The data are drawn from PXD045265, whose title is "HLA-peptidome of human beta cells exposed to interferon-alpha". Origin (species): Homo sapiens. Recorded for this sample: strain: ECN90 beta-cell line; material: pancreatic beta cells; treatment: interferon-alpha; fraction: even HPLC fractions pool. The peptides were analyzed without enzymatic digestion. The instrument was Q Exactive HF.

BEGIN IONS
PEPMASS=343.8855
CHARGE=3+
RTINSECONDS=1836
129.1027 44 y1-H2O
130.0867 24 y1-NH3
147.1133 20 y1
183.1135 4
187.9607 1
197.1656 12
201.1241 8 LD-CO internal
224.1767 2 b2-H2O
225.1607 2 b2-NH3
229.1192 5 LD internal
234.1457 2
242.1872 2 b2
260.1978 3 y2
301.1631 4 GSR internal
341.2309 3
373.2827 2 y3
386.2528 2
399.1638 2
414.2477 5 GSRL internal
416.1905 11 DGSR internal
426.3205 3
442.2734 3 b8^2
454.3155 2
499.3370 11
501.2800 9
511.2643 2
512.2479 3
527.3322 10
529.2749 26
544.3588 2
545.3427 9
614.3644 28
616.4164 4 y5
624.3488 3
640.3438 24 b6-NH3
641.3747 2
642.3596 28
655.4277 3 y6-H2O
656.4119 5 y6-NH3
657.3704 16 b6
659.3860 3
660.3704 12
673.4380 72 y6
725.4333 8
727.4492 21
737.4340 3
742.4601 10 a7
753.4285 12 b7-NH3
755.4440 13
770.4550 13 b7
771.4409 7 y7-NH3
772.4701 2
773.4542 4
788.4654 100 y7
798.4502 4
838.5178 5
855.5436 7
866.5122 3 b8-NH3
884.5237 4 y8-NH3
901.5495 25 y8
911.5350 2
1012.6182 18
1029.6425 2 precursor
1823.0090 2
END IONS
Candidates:
#1 KLDGSRLIK - 0.80
#2 KLDGRSLIK - 0.15
More than one sequence is compatible with the scan.
Observed mass: 1028.635 Da